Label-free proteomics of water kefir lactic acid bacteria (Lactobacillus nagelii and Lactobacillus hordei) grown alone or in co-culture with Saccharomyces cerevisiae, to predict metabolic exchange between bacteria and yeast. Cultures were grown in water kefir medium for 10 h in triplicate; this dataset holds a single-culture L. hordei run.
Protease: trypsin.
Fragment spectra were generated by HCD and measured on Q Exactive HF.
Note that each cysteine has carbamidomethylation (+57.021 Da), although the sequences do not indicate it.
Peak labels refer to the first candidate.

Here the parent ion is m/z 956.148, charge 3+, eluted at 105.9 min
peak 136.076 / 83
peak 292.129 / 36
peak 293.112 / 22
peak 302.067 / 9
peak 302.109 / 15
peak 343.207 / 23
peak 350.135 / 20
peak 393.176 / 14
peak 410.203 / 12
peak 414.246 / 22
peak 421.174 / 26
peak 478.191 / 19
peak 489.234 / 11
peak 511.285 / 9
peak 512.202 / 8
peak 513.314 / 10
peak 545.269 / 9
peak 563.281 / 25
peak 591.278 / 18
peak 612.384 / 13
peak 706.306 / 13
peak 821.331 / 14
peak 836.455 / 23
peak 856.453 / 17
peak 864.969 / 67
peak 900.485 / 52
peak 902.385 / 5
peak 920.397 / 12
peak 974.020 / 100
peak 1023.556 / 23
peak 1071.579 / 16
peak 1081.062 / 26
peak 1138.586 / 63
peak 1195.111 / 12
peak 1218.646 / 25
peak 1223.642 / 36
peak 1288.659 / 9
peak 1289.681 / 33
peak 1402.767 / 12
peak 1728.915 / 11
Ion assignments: 136.076 is Y immonium | 292.129 is b3 | 293.112 is internal YE | 343.207 is y3 | 350.135 is internal GYE | 393.176 is a4 | 414.246 is y4 | 421.174 is b4 | 478.191 is b5 | 513.314 is y5 | 563.281 is a6 | 591.278 is b6 | 612.384 is y6 | 706.306 is b7 | 821.331 is b8 | 836.455 is y16^2 | 856.453 is y8 | 864.969 is y17^2 | 900.485 is y18^2 | 902.385 is b9-H2O | 920.397 is b9 | 974.020 is y19^2 | 1023.556 is y20^2 | 1071.579 is y10 | 1081.062 is y21^2 | 1138.586 is y22^2 | 1195.111 is y23^2 | 1218.646 is y11 | 1223.642 is y24^2 | 1289.681 is y12 | 1402.767 is y13 | 1728.915 is y17
Interpretation: AGYEGLDDVFAGPTAIAFSKEDVVAPAR (near certain, 99%)
Formula: C129H196N32O42
Explained intensity: 91%
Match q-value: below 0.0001